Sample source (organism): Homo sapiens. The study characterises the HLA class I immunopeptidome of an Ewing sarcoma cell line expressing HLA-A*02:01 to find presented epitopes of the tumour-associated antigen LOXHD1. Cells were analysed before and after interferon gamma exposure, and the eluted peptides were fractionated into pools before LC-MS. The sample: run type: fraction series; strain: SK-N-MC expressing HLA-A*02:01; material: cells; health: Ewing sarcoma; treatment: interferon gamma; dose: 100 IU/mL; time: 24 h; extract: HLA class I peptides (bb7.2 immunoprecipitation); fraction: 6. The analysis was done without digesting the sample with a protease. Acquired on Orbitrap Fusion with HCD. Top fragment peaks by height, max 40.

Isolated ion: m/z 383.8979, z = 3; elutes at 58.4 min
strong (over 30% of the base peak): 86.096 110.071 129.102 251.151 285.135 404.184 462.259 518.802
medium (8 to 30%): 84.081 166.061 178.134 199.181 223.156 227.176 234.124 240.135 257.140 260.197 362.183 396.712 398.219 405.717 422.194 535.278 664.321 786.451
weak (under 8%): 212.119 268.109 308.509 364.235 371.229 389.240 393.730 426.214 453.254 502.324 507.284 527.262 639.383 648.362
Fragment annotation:
84.081 → imm. K-NH3
86.096 → imm. L/I
110.071 → imm. H
199.181 → a2
223.156 → int LH-CO
227.176 → b2
251.151 → int LH
257.140 → int HF-CO
260.197 → y2
285.135 → int HF
308.509 → y7^3
364.235 → b3
371.229 → y3-H2O
389.240 → y3
393.730 → y6^2
398.219 → int LHF
422.194 → int HFH
453.254 → y7-H2O^2
462.259 → y7^2
502.324 → y4
518.802 → y8^2
527.262 → int FHIE
535.278 → int LHFH
639.383 → y5
648.362 → b5
786.451 → y6
Likeliest peptide: ILHFHIEKL
Assignment confidence: 99%
Modifications: none | Molecular formula: C56H88N14O12 | Precursor mass error: +1.1 ppm | Bonds covered: 7 of 8 | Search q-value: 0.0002 | Observed mass: 1148.672 Da | Order not shown by the fragments: K8-L9